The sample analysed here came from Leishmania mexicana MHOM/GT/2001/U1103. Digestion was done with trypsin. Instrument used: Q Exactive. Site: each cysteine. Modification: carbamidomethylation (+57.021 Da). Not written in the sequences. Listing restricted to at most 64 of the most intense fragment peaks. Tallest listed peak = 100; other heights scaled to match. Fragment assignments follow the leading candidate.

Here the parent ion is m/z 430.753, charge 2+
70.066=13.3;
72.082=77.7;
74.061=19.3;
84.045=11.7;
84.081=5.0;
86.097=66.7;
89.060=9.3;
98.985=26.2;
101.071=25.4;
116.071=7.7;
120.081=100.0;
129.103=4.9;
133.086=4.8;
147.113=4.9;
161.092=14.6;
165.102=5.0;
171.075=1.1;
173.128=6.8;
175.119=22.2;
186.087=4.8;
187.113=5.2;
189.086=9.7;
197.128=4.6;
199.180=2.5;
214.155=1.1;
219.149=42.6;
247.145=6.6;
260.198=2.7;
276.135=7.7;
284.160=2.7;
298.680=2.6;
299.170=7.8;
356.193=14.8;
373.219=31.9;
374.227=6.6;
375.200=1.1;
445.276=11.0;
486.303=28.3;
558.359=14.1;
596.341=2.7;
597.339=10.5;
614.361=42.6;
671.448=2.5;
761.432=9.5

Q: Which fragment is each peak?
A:
mz,ion
175.119,y1 +R
373.219,y3 +PT
486.303,y4 +L
614.361,y5 +Q
761.432,y6 +F
247.145,b2 +VF
375.200,b3 +Q
356.193,y3-NH3
597.339,y5-NH3
298.680,y5-H2O++
299.170,y5-NH3++
219.149,a2
276.135,int(FQ)
70.066,imm. P
72.082,imm. V
74.061,imm. T
84.045,imm. Q-NH3
86.097,imm. L/I
101.071,imm. Q
120.081,imm. F

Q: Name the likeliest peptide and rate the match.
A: {"VFQLPTR": "near certain"}

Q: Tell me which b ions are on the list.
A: b2 and b3.